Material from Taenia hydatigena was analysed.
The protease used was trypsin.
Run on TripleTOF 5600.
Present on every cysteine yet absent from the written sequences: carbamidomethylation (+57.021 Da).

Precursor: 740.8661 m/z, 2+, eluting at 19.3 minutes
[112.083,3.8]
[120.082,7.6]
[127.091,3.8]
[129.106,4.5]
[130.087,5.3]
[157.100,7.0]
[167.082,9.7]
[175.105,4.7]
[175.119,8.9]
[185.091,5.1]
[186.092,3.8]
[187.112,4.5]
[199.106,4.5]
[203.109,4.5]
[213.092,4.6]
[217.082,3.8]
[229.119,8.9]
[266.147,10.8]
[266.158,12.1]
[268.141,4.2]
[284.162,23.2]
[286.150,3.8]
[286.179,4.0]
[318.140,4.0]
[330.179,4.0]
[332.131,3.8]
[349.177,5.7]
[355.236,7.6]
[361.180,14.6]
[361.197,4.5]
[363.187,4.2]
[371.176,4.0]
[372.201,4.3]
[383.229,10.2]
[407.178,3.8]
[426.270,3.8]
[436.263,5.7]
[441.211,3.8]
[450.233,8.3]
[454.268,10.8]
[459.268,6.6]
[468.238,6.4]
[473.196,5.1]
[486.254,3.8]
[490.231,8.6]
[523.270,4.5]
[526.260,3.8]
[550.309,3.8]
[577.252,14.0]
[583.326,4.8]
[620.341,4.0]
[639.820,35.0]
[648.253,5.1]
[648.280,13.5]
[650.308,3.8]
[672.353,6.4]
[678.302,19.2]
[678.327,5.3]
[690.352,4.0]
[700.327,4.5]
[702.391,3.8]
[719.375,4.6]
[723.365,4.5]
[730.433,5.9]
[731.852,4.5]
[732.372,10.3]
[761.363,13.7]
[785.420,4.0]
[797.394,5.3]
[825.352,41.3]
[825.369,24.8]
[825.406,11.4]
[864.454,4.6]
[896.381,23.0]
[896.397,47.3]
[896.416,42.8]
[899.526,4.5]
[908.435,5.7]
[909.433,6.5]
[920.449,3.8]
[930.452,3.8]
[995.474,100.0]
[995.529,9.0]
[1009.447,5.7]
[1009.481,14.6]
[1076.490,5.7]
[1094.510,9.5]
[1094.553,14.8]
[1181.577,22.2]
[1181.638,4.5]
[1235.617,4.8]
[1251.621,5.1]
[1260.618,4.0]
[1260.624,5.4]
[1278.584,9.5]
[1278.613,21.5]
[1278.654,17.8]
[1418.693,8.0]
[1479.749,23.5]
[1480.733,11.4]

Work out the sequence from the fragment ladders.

Given a precursor m/z of 740.8661 and a charge of 2+, the neutral mass equals 1479.718 Da.

y series | from C-terminus | start H2O + H+ (19.018):
y1 175.119: +156.101 = R
y? 361.180: +186.061 = perhaps W, or A + D, or E + G (order unknown)
y? 490.231: +129.051 = E
y? 577.252: +87.021 = S
y? 678.302: +101.050 = T
y? 825.369: +147.067 = F
y? 896.416: +71.047 = A
y? 995.474: +99.058 = V
y? 1094.553: +99.079 = V
y? 1181.577: +87.024 = S
y? 1278.613: +97.036 = P
Beyond the last y ion, up to the whole peptide (MH+): 202.11 = a mass that would fit T + T

Sequence with mass gaps: <202.11>PSVVAFTSE<186.061>R.

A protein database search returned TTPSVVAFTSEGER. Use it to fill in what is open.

202.11 Da is TT, whose residues add up to 202.095.
186.061 Da is GE, whose residues add up to 186.064.
The whole peptide comes to 1479.721 Da, against 1479.718 measured.

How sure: high
Labelled peaks: 120.082 = immonium F, 175.105 = a(2), 175.119 = y(1), 185.091 = b(2)-H2O, 266.147 = internal PSV-H2O, 284.162 = internal PSV, 286.150 = y(2)-H2O, 361.180 = y(3), 383.229 = internal PSVV, 454.268 = internal PSVVA, 468.238 = b(5)-H2O, 473.196 = y(4)-NH3, 486.254 = b(5), 490.231 = y(4), 577.252 = y(5), 639.820 = y(12) 2+, 678.302 = y(6), 690.352 = y(13) 2+, 731.852 = parent-H2O 2+, 785.420 = b(8)-H2O, 825.369 = y(7), 896.416 = y(8), 995.474 = y(9), 1094.553 = y(10), 1181.577 = y(11), 1260.624 = y(12)-H2O, 1278.613 = y(12), 1480.733 = parent